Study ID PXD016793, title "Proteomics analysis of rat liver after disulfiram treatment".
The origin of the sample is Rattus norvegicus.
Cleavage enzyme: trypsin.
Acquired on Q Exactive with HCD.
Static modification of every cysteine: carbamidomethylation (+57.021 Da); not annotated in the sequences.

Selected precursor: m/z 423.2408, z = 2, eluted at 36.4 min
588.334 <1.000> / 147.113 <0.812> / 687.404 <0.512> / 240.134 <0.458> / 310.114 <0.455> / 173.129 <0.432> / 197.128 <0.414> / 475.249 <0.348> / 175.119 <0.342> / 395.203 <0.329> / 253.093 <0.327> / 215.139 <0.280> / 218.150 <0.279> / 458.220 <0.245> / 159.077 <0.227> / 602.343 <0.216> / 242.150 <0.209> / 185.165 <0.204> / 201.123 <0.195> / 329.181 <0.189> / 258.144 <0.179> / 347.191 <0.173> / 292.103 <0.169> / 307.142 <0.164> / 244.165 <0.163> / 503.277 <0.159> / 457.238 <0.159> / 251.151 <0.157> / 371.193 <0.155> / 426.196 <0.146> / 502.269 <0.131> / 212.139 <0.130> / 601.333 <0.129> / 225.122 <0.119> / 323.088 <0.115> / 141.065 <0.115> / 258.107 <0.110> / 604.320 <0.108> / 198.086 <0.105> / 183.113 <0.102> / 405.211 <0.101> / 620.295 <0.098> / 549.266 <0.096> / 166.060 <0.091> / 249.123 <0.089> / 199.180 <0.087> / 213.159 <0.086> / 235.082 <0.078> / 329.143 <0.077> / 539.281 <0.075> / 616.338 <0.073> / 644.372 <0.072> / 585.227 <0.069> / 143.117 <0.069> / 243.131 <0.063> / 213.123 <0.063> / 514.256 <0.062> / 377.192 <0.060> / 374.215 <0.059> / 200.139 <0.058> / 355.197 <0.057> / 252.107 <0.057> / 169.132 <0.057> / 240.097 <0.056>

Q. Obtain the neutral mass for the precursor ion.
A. With 1.00728 as the proton mass, (m/z − 1.00728) × 2 = 844.467 Da.

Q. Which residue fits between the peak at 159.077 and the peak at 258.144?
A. The peaks are 99.067 apart, matching valine (V) with residue mass 99.068.

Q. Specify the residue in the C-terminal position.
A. K, lysine.

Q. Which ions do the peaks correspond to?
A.
- y1 +K, 147.11
- y2 +A, 218.15
- y3 +E, 347.19
- y4 +Q, 475.25
- y5 +L, 588.33
- y6 +V, 687.40
- b2 +GT, 159.08
- b3 +V, 258.14
- y2-H2O, 200.14
- y2-NH3, 201.12
- y3-H2O, 329.18
- y4-H2O, 457.24
- y4-NH3, 458.22
- b2-H2O, 141.07
- b3-H2O, 240.13
- internal VL-CO, 185.17
- internal VL, 213.16
- internal QE-H2O, 240.10
- internal LQ, 242.15
- internal QE, 258.11
- internal QEA, 329.14
- internal LQE, 371.19

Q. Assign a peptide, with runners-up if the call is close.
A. {"GTVLQEAK": "99%"}

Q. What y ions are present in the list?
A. y1, y2, y3, y4, y5 and y6.